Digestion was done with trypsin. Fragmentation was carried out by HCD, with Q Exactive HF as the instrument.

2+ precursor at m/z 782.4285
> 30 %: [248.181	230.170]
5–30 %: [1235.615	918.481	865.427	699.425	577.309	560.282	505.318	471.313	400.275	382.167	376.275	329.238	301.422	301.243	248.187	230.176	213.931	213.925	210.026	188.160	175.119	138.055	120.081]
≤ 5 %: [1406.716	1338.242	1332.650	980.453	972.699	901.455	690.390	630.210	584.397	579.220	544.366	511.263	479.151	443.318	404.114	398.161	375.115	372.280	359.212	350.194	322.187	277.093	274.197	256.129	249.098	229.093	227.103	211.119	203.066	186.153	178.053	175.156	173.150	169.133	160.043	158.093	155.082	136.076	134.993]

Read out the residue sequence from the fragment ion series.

From precursor m/z 782.4285 and charge 2+, the neutral mass comes to 1562.842 Da.

y series, C-terminal end first, starting from the mass of water plus a proton (19.018):
y1 376.275: +357.257 = K(+229.16)
y2 505.318: +129.043 = E
y(n) 865.427: +360.109 = a stretch that the mass alone does not identify
y(n) 980.453: +115.026 = D
y(n) 1235.615: +255.162 = a gap (could be R + V, in either order)
From the last y ion to the whole peptide (MH+): 328.23 = V with the terminal +229.16

With a proton (1.007) as the starting point, the b ladder from the N-terminus reads:
b1 329.238: +328.231 = V with the terminal +229.16
b2 400.275: +71.037 = A
b3 471.313: +71.038 = A
b4 584.397: +113.084 = L/I
b5 699.425: +115.028 = D

The steps fix (+229.16)-VAALD[360.109]EK(+229.16), where a mass stands for residues that they leave open. Leu and Ile weigh the same, so both are written L.

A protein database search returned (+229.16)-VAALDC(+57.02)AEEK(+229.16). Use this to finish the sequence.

- C(+57.02)AE: calculated 360.110, observed 360.109
Peptide mass: 1562.838 Da (calculated).

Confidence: almost certain, 99%
Explained peaks:
230.170 → whole tag
301.243 → a1
329.238 → b1
372.280 → a2
376.275 → y1
400.275 → b2
443.318 → a3
471.313 → b3
505.318 → y2
584.397 → b4
699.425 → b5
865.427 → y5
980.453 → y6
1235.615 → y9